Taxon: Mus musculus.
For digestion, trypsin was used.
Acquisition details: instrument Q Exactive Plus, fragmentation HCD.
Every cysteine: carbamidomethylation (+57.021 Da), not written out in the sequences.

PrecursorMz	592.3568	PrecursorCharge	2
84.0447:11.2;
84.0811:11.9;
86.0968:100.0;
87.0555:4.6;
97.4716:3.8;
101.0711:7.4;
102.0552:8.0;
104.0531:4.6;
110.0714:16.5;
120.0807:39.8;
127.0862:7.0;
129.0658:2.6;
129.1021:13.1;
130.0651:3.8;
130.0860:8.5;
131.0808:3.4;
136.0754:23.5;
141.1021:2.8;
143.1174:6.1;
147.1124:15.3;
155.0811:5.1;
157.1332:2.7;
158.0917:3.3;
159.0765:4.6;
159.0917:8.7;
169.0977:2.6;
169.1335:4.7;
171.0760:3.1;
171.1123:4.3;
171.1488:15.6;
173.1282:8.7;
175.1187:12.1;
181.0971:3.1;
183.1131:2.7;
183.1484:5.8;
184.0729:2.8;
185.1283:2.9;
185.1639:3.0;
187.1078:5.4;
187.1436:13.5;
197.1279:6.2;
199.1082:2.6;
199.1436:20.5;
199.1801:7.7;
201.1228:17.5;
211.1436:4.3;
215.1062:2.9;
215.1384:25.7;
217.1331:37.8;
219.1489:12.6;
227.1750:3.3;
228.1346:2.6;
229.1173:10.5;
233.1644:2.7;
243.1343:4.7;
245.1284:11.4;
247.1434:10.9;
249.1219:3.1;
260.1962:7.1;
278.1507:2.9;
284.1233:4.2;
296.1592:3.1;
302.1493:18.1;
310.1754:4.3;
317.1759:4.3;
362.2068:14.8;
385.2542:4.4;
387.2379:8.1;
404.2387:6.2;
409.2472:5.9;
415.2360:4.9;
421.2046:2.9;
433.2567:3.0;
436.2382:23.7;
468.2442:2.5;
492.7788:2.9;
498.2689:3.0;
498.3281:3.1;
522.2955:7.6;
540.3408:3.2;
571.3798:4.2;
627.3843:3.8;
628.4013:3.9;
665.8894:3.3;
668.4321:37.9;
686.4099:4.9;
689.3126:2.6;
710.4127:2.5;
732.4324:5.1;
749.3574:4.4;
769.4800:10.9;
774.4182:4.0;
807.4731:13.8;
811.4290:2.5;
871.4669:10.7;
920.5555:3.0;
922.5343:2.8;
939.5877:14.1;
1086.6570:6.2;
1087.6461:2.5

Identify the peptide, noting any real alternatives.
PFGLTPPTILK
Certainty: 99%

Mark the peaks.
84.0811 -> K-NH3 immonium; 86.0968 -> L/I immonium; 120.0807 -> F immonium; 129.1021 -> y1-H2O+; 130.0860 -> y1-NH3+; 147.1124 -> y1+; 217.1331 -> a2+; 245.1284 -> b2+; 260.1962 -> y2+; 278.1507 -> internal-TPP-H2O; 296.1592 -> internal-TPP; 302.1493 -> b3+; 387.2379 -> a4+; 415.2360 -> b4+; 498.2689 -> b5-H2O+; 571.3798 -> y5+; 668.4321 -> y6+; 769.4800 -> y7+; 811.4290 -> b8+; 939.5877 -> y9+; 1086.6570 -> y10+